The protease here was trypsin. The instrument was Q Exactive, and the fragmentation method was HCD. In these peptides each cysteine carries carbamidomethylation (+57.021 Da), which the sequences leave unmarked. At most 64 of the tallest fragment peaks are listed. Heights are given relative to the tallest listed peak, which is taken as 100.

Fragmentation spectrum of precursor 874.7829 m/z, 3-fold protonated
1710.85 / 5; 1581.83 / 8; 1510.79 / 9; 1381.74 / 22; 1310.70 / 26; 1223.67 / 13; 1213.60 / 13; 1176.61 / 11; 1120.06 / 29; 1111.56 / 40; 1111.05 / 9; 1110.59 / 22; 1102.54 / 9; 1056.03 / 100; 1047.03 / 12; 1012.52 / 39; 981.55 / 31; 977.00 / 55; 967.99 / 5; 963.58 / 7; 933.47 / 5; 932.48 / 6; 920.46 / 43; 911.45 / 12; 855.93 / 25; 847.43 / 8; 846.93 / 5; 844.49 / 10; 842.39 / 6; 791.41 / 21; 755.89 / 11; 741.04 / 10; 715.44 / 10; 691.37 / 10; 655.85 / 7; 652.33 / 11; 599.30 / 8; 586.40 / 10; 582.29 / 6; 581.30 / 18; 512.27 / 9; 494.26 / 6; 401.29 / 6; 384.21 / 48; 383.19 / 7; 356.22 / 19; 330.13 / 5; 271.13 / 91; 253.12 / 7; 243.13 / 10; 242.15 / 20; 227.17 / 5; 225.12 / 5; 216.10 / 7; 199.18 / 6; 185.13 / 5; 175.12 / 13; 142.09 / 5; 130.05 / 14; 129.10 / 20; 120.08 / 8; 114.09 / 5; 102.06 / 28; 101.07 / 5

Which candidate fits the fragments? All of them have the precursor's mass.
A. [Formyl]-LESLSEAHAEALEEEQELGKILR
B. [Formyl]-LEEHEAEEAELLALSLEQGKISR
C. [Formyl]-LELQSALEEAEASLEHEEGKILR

Best fit: C
Matching b and y ions: 6 for A, 4 for B and 29 for C.

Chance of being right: 85%
Fragment ions: 101.07 Q immonium | 102.06 E immonium | 114.09 a1+ | 142.09 b1+ | 175.12 y1+ | 185.13 internal-AL | 199.18 internal-IL-CO | 216.10 internal-QS | 227.17 internal-IL | 242.15 internal-LQ | 243.13 a2+ | 253.12 b2-H2O+ | 271.13 b2+ | 330.13 internal-EEA | 356.22 a3+ | 384.21 b3+ | 401.29 y3+ | 494.26 b4-H2O+ | 512.27 b4+ | 581.30 b5-H2O+ | 586.40 y5+ | 599.30 b5+ | 652.33 b6-H2O+ | 655.85 y11++ | 691.37 y12++ | 715.44 y6+ | 755.89 y13++ | 791.41 y14++ | 844.49 y7+ | 846.93 y15-H2O++ | 847.43 y15-H2O++ 13C | 855.93 y15++ | 911.45 y16-H2O++ | 920.46 y16++ | 967.99 y17-H2O++ | 977.00 y17++ | 981.55 y8+ | 1012.52 y18++ | 1047.03 y19-H2O++ | 1056.03 y19++ | 1110.59 y9+ | 1111.05 y20-H2O++ | 1111.56 y20-NH3++ | 1120.06 y20++ | 1176.61 y21++ | 1223.67 y10+ | 1310.70 y11+ | 1381.74 y12+ | 1510.79 y13+ | 1581.83 y14+ | 1710.85 y15+